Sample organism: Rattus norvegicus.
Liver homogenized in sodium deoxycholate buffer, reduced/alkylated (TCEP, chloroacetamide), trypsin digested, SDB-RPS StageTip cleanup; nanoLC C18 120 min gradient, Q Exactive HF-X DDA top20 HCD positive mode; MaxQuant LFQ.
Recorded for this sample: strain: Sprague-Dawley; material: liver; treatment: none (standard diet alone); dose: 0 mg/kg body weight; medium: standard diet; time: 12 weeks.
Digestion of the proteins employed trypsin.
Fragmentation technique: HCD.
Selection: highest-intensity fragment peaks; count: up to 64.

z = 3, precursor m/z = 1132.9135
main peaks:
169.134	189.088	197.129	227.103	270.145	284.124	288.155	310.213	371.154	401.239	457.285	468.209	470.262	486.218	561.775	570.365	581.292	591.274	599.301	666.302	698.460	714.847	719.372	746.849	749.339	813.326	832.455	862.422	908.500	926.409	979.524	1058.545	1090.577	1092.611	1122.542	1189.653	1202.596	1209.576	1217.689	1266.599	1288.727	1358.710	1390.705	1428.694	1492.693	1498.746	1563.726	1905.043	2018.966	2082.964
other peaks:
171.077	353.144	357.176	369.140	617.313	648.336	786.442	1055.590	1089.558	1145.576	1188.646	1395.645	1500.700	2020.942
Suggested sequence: STVLSEPVLFLKPSTAYAPEGSPVLM(ox)PAYC(cam)R - probable
Modified residues: oxidation on M26 and carbamidomethylation on C30
Elemental formula: C154H242N36O46S2
Monoisotopic mass: 3395.7145 Da
Matched intensity: 78%
Cleavages seen: 12 of 30
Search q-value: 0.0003
Protein match: Oxaloacetate tautomerase FAHD1, mitochondrial (Fahd1, Q6AYQ8)
Location: 33-63
Protein's organism: Rattus norvegicus
Observed mass: 3395.719 Da
Order not shown by the fragments: S1-T2, S5-E6, P7-K12, P13-Y17, P23-M26, P27-R31
Fragment annotation: 169.134 is int(PV-CO), 171.077 is b2-H2O, 189.088 is b2, 197.129 is int(PV), 227.103 is int(EP), 270.145 is b3-H2O, 284.124 is int(PEG), 288.155 is b3, 310.213 is int(PVL), 357.176 is int(PSTA), 371.154 is int(PEGS), 401.239 is b4, 468.209 is int(PEGSP), 470.262 is b5-H2O, 561.775 is y9(2+), 570.365 is int(PVLFL), 591.274 is int(PSTAYA), 599.301 is b6-H2O, 617.313 is b6, 666.302 is y5, 698.460 is int(PVLFLK), 714.847 is y13-CH4SO(2+), 746.849 is y13(2+), 749.339 is y6-CH4SO, 862.422 is y7-CH4SO, 908.500 is b9-H2O, 1058.545 is y9-CH4SO, 1122.542 is y9, 1145.576 is y10-CH4SO, 1202.596 is y11-CH4SO, 1209.576 is y10, 1266.599 is y11, 1358.710 is y25-CH4SO(2+), 1390.705 is y25(2+), 1395.645 is y12, 1428.694 is y13-CH4SO, 1492.693 is y13, 1498.746 is y27(2+), 1563.726 is y14, 1905.043 is b18, 2018.966 is y19-CH4SO, 2082.964 is y19